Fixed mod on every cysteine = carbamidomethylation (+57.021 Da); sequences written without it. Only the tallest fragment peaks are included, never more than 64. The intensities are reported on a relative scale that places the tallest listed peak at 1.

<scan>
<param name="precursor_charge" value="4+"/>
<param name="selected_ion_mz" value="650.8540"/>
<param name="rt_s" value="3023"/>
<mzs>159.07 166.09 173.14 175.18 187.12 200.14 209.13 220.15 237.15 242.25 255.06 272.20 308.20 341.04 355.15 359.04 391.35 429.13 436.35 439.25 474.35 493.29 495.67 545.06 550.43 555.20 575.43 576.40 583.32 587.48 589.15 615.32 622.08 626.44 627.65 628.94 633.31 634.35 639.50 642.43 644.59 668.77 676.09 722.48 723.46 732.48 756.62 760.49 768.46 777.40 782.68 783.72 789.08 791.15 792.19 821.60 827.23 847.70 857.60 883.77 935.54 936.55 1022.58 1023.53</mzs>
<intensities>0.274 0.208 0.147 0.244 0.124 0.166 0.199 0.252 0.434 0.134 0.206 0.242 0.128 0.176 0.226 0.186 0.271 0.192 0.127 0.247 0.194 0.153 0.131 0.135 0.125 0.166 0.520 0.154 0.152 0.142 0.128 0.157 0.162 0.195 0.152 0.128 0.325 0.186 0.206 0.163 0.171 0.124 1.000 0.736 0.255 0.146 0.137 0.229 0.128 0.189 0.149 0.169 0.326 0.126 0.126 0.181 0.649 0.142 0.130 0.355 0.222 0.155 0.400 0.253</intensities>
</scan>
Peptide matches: {"VHAQGPGLKEAFTNKSNVFTVVTR": "99%"}
Formula: C116H186N34O34
Monoisotopic mass: 2599.3871 Da
Precursor mass error: -0.1 ppm
Bonds covered: 13 of 23
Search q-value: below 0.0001
Species: Mus musculus
Matched peaks: 676.09 is b19 3+, 722.48 is y6, 575.43 is y5, 237.15 is b2, 1022.58 is y9, 789.08 is y22 3+, 723.46 is y6 isotope, 1023.53 is y9 isotope, 175.18 is y1, 760.49 is b8, 935.54 is y8, 474.35 is y4, 821.60 is y7, 936.55 is y8 isotope, 576.40 is y5 isotope, 493.29 is b5, 732.48 is a8, 545.06 is b11 2+, 308.20 is b3, 436.35 is b4

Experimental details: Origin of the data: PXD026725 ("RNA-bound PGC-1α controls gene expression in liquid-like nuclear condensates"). Organism(s): Mus musculus. Proteins were proteolysed with trypsin. Low-resolution MS/MS; allow 0.5 m/z on fragment masses.